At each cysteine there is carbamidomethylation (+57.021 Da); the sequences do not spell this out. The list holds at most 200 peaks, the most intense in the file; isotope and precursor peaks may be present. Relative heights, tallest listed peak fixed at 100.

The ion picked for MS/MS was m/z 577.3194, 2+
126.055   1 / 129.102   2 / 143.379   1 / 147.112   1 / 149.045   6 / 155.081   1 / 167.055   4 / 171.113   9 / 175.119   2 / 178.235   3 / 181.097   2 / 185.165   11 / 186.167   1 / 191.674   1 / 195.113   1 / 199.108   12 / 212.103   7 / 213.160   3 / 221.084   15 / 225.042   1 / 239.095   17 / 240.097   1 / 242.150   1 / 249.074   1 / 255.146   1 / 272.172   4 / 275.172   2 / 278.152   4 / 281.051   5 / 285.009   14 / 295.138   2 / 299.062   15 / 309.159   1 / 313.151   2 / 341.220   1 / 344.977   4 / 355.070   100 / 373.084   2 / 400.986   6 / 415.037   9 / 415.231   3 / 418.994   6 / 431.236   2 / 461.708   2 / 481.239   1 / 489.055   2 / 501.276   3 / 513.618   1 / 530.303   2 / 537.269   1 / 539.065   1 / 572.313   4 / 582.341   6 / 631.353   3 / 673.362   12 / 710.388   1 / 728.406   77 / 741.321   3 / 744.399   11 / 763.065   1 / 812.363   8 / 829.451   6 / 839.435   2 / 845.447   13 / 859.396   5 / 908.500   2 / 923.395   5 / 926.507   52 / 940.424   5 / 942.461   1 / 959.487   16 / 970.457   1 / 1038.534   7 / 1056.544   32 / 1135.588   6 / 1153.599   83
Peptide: AGVPTPTVQAGR
Match confidence: very strong
Chemical formula: C49H84N16O16 | Monoisotopic mass: 1152.6251 Da | Error: -0.8 ppm | Backbone bonds with an ion: 7 of 11 | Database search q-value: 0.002 | Precursor neutral mass: 1152.624 Da | Order taken from the database: A1-V3, Q9-G11
Fragment annotation: y(1) = 175.12, y(8) 2+ = 415.23, y(4) = 431.24, y(5) = 530.30, y(6) = 631.35, y(7)-H2O = 710.39, y(7) = 728.41, y(8) = 829.45, y(9)-H2O = 908.50, y(9) = 926.51

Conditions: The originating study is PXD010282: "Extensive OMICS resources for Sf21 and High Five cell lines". The study's record names Spodoptera frugiperda and Trichoplusia ni. The peptides come from proteins digested with trypsin. These are deconvoluted peaks, so an ion of higher charge, the precursor included, can appear at its 1+ m/z.